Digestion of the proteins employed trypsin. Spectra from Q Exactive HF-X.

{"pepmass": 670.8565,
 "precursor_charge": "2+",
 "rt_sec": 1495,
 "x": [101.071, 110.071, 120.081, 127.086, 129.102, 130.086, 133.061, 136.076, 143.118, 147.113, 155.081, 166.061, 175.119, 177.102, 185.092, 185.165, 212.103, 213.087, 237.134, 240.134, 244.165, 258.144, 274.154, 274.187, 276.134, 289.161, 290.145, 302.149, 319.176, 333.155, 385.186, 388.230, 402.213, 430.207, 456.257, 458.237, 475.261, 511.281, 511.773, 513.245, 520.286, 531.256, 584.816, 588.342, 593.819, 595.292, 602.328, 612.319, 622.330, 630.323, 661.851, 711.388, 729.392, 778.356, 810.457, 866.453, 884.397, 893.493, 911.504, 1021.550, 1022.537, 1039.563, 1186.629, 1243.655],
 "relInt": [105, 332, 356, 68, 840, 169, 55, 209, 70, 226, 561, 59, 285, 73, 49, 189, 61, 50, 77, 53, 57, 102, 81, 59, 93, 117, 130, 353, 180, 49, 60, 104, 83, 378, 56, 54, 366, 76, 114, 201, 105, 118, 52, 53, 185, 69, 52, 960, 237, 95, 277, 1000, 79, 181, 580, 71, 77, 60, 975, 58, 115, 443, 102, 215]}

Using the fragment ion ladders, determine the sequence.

Neutral mass 1339.698 Da (precursor m/z 670.8565, 2+).

y fragments, read from the C-terminus, starting with one water and one proton (19.018):
y1 175.119: +156.101 = R
y2 289.161: +114.042 = N
y3 388.230: +99.069 = V
y4 475.261: +87.031 = S
y5 612.319: +137.058 = H
y6 711.388: +99.069 = V
y7 810.457: +99.069 = V
y8 911.504: +101.047 = T
y9 1039.563: +128.059 = Q
y10 1186.629: +147.066 = F
y11 1243.655: +57.026 = G
From the final y ion to the full peptide (MH+): 97.05 = P

The b series is read from the N-terminus and starts from a proton (1.007):
b2 155.081: +154.074 = maybe G + P; order not shown
b3 302.149: +147.068 = F
b4 430.207: +128.058 = Q
b5 531.256: +101.049 = T
b6 630.323: +99.067 = V
b7 729.392: +99.069 = V
b8 866.453: +137.061 = H

The matched peptide is PGFQTVVHSVNR, calculated mass 1339.700 Da.

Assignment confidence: confident, 99%
Fragment ions: [(101.07, "Imm-Q"), (110.07, "Imm-H"), (120.08, "Imm-F"), (127.09, "a(2)"), (155.08, "b(2)"), (175.12, "y(1)"), (237.13, "internal VH"), (274.15, "a(3)"), (276.13, "internal FQ"), (289.16, "y(2)"), (302.15, "b(3)"), (333.16, "internal GFQ"), (388.23, "y(3)"), (402.21, "a(4)"), (430.21, "b(4)"), (456.26, "y(8) 2+"), (458.24, "y(4)-NH3"), (475.26, "y(4)"), (511.28, "y(9)-H2O 2+"), (511.77, "y(9)-NH3 2+"), (513.25, "b(5)-H2O"), (520.29, "y(9) 2+"), (531.26, "b(5)"), (584.82, "y(10)-H2O 2+"), (593.82, "y(10) 2+"), (595.29, "y(5)-NH3"), (602.33, "a(6)"), (612.32, "y(5)"), (622.33, "y(11) 2+"), (630.32, "b(6)"), (661.85, "prec-H2O 2+"), (711.39, "y(6)"), (729.39, "b(7)"), (810.46, "y(7)"), (866.45, "b(8)"), (893.49, "y(8)-H2O"), (911.50, "y(8)"), (1021.55, "y(9)-H2O"), (1022.54, "y(9)-NH3"), (1039.56, "y(9)"), (1186.63, "y(10)"), (1243.66, "y(11)")]